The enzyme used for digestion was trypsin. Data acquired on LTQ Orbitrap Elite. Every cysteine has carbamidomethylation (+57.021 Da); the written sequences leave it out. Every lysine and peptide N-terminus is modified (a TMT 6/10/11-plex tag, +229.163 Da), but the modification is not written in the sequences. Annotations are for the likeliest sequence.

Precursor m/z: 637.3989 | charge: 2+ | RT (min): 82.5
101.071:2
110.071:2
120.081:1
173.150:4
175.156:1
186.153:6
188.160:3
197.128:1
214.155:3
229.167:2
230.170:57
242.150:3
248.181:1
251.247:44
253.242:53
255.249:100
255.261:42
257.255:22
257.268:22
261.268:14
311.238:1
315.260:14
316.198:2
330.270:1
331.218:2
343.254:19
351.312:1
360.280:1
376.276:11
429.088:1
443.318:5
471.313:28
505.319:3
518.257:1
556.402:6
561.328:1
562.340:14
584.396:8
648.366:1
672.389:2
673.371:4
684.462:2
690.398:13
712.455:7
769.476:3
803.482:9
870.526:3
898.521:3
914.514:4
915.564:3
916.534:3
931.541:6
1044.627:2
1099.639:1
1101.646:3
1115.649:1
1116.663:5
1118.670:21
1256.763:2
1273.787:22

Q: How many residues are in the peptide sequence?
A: A total of 7 residues.

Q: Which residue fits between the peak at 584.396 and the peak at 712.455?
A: The spacing comes out at 128.059. That corresponds to glutamine (Q), residue mass 128.059.

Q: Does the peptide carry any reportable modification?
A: Nope.

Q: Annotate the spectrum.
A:
- 376.276: y1
- 505.319: y2
- 562.340: y3
- 690.398: y4
- 803.482: y5
- 931.541: y6
- 343.254: b1
- 471.313: b2
- 584.396: b3
- 712.455: b4
- 769.476: b5
- 898.521: b6
- 672.389: y4-H2O
- 673.371: y4-NH3
- 914.514: y6-NH3
- 315.260: a1
- 443.318: a2
- 556.402: a3
- 684.462: a4
- 870.526: a6
- 1273.787: p
- 101.071: imm Q
- 230.170: cleaved tag

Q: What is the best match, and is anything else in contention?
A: LQIQGEK
ID confidence: 0.99
Could also be: -

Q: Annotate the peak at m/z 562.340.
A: The identity of the m/z 562.340 peak is y3: the last 3 residues (GEK), charge 1+.

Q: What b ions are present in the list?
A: b1, b2, b3, b4, b5 and b6.